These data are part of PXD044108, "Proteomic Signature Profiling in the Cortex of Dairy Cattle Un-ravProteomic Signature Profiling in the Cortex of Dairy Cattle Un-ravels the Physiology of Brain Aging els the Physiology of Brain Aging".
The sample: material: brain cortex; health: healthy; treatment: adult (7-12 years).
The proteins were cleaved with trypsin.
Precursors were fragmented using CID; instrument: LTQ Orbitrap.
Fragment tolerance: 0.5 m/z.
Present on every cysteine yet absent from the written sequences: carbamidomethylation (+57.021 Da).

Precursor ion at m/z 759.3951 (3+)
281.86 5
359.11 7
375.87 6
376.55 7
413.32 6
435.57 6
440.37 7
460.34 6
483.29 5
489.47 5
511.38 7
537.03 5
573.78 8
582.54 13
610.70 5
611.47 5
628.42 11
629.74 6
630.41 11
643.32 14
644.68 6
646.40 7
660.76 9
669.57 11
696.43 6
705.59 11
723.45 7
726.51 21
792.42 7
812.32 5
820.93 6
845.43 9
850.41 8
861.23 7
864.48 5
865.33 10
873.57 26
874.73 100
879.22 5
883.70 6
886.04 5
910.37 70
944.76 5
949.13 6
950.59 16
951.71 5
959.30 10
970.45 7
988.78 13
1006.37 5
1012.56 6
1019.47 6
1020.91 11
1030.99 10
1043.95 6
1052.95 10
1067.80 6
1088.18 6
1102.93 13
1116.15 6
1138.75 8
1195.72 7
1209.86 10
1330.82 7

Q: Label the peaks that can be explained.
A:
376.55	y4+
489.47	y5+
864.48	y8+
1209.86	y11+
705.59	y13++
874.73	y16++
910.37	y17++
1052.95	y20++
1067.80	b11+
440.37	b5-H2O+
511.38	b6-H2O+
726.51	a8+

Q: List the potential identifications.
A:
1. ATDAVAPQLSLANCFEVLSAAK | firm, 99%

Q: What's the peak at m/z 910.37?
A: m/z 910.37 is labelled y17++, which refers to the last 17 residues (APQLSLANCFEVLSAAK), charge 2+.

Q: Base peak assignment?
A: At m/z 874.73: y16++, corresponding to the last 16 residues (PQLSLANCFEVLSAAK), charge 2+.

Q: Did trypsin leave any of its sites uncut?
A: It has none.

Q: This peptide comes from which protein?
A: Kelch repeat and BTB domain containing 11 (KBTBD11, E1BF13), residues 236 to 257.